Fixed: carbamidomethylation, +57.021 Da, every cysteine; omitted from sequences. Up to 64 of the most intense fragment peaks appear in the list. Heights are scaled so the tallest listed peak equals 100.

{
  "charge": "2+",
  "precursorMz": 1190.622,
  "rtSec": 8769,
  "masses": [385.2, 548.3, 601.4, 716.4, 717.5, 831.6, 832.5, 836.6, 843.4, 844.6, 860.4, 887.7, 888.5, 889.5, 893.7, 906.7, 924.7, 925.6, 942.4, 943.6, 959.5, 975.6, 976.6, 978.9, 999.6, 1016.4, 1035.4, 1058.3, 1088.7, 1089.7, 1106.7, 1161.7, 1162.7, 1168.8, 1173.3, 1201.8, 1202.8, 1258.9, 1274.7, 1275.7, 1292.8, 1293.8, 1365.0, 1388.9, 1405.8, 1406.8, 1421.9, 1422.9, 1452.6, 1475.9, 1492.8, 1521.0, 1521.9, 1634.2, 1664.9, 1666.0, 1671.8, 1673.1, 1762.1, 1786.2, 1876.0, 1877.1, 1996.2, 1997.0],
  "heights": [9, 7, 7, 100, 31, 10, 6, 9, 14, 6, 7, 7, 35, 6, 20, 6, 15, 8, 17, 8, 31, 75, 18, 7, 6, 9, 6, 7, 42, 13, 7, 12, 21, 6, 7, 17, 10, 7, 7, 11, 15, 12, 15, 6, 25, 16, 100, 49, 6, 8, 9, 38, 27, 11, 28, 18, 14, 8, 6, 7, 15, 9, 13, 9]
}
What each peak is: {"385.2": "y3 +IPR", "548.3": "y4 +Y", "716.4": "y6 +PA", "831.6": "y7 +D", "888.5": "y8 +G", "975.6": "y9 +S", "1088.7": "y10 +L", "1201.8": "y11 +L", "1365.0": "y12 +Y", "1421.9": "y13 +G", "1521.0": "y14 +V", "1762.1": "y16 +QI", "1876.0": "y17 +N", "860.4": "b8", "959.5": "b9 +V", "1016.4": "b10 +G", "1292.8": "b12 +YL", "1405.8": "b13 +L", "1492.8": "b14 +S", "1664.9": "b16 +GD", "1996.2": "b19 +PAY", "843.4": "b8-NH3", "999.6": "b10-NH3", "1161.7": "b11-H2O", "1274.7": "b12-H2O", "1275.7": "b12-NH3", "1388.9": "b13-NH3", "717.5": "y6 isotope", "844.6": "b8-NH3 isotope", "889.5": "y8 isotope", "976.6": "y9 isotope", "1089.7": "y10 isotope", "1202.8": "y11 isotope", "1293.8": "b12 isotope", "1406.8": "b13 isotope", "1422.9": "y13 isotope", "1521.9": "y14 isotope", "1666.0": "b16 isotope", "1877.1": "y17 isotope", "1997.0": "b19 isotope"}
Shortlist: {"GYNAVNQIVGYLLSGDPAYIPR": "high"}
Modified residues: none | Calculated mass: 2379.2223 Da | Backbone bonds with an ion: 13 of 21 | Source protein: UPF0297 protein NWMN_1518 (NWMN_1518, A6QHF8) | Position in protein: 35-56 | Precursor neutral mass: 2379.229 Da

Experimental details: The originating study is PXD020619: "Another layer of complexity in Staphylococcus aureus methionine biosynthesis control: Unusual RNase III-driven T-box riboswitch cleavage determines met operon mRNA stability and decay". Species sampled: Staphylococcus aureus subsp. aureus str. Newman. Digestion enzyme: trypsin. Frag. method: CID. Fragments were measured at unit resolution, so match them within 0.5 m/z.